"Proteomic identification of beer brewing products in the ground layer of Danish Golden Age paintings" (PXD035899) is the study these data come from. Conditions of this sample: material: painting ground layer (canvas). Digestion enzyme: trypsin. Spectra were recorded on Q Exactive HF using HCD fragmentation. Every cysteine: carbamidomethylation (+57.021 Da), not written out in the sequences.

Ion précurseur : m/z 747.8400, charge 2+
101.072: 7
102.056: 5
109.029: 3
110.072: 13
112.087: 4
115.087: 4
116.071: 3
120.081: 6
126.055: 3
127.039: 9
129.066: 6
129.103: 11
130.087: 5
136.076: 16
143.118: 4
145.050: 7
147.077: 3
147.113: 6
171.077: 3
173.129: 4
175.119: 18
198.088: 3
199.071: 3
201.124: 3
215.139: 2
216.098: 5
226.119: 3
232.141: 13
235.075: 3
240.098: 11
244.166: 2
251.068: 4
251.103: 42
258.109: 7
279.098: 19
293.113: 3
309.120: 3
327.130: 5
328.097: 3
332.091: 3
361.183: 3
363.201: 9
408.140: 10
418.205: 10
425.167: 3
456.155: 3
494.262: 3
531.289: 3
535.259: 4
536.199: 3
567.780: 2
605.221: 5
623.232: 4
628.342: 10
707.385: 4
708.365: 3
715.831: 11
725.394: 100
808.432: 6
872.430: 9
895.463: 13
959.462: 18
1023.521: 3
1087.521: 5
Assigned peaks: imm(Q) 101.072 | imm(E) 102.056 | imm(R-NH3) 112.087 | imm(Y) 136.076 | y1 175.119 | int QS-H2O 198.088 | int QS 216.098 | y2 232.141 | int SM(+15.99) 235.075 | int EQ-H2O 240.098 | a2 251.103 | int EQ 258.109 | b2 279.098 | int YE 293.113 | y3 361.183 | y7^2 363.201 | b3 408.140 | y4 418.205 | int PPLGE 494.262 | y5 531.289 | y10-H2O^2 535.259 | b4 536.199 | b5-H2O 605.221 | b5 623.232 | y6 628.342 | y7-H2O 707.385 | y7-NH3 708.365 | parent-CH4SO^2 715.831 | y7 725.394 | y8-CH4SO 808.432 | y8 872.430 | y9-CH4SO 895.463 | y9 959.462 | y10-CH4SO 1023.521 | y10 1087.521
Interpretation: DYEQSM(+15.99)PPLGEGR
How sure: 0.90
Not ruled out: none in contention
Precursor mass error: +13.2 ppm
Bond coverage: 11 of 12
Measured neutral mass: 1493.665 Da
Stretches of unproven order: D1-Y2